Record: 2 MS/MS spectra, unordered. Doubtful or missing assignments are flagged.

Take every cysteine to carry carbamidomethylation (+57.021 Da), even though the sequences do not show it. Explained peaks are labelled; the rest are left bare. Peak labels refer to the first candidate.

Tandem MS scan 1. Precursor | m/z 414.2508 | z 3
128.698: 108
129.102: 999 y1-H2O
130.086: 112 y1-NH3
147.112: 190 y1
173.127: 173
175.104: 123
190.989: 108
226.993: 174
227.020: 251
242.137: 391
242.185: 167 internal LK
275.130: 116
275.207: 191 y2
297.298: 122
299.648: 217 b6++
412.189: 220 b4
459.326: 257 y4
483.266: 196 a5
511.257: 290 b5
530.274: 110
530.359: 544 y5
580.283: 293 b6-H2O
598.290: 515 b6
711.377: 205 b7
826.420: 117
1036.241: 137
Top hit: [-18.0106]-ERSGVSLAALKK (prob. 0.60)

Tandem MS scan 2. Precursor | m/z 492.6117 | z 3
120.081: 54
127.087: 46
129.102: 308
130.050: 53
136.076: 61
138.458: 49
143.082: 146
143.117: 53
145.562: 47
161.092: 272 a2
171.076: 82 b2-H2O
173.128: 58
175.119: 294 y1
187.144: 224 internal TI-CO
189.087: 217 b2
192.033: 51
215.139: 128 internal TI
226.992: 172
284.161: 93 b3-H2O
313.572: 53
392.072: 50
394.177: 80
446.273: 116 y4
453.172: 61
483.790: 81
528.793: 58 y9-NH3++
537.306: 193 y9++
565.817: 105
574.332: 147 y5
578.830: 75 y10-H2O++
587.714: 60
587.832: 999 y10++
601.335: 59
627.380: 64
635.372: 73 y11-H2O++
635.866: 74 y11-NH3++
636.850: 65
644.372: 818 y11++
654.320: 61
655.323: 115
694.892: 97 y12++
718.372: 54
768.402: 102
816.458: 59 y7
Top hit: STITSR[+14.0157]EIQTAVR (prob. 0.85)

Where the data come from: Organism: Homo sapiens. Peptides were produced with trypsin as the protease. Peptides were fragmented with HCD and the spectra were recorded on Orbitrap Exploris 480.